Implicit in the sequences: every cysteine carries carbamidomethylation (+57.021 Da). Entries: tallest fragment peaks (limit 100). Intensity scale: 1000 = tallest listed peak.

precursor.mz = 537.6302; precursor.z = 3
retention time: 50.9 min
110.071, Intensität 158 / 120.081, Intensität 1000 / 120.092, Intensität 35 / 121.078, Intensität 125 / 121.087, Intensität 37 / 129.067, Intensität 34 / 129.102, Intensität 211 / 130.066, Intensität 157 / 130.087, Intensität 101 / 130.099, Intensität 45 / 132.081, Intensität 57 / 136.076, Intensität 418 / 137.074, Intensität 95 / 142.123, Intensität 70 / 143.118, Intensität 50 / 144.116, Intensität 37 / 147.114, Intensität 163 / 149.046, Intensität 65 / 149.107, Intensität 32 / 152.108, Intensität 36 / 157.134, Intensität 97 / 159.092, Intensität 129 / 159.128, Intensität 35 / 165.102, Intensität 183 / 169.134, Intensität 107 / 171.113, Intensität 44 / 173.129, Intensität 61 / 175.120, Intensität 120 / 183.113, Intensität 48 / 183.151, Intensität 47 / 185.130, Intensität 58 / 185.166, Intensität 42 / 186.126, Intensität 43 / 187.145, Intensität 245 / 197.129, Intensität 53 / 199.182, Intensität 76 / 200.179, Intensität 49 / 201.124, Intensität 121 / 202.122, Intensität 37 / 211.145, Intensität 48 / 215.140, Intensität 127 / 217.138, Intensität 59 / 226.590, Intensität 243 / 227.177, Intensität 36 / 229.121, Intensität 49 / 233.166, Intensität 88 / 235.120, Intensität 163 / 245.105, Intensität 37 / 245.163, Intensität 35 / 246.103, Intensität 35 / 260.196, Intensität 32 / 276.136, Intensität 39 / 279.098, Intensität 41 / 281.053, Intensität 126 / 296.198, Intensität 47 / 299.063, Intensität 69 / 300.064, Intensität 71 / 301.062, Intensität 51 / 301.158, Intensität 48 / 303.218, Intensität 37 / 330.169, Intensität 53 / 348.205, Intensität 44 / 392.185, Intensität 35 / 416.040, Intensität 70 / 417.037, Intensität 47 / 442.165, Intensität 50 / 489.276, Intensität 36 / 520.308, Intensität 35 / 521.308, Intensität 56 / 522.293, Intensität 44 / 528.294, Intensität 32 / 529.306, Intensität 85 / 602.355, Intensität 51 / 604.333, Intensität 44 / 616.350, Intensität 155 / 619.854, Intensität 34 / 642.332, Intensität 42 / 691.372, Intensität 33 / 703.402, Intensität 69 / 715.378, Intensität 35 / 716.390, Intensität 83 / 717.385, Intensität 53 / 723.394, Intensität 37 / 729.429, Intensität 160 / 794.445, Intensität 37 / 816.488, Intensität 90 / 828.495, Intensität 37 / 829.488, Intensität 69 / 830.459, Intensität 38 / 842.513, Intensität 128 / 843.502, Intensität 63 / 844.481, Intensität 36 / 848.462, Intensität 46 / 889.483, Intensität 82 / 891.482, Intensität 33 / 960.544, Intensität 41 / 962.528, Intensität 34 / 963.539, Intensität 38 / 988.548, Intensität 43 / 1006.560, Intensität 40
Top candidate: LTIDYYLLSPEKR (99%)
Mods: none | Elemental formula: C75H119N17O22 | Calculated mass: 1609.8716 Da | Error: -1.7 ppm | Explained intensity: 22% | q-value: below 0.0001 | Measured neutral mass: 1609.869 Da
Annotation: 136.076 (imm(Y)); 187.145 (a2); 729.429 (y6); 616.350 (y5); 842.513 (y7); 215.140 (b2); 175.120 (y1); 529.306 (y4); 330.169 (int TID); 197.129 (b2-H2O); 442.165 (int DYY); 988.548 (y8-NH3); 642.332 (y10++); 303.218 (y2); 152.108 (y2++); 392.185 (int IDY)

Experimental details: The sample material stems from Arabidopsis thaliana. Experimental condition: strain: Col-0; genotype: wild type; treatment: 15N metabolic labelling. Digestion was done with trypsin. Which instrument and fragmentation? Orbitrap Exploris 240 and HCD.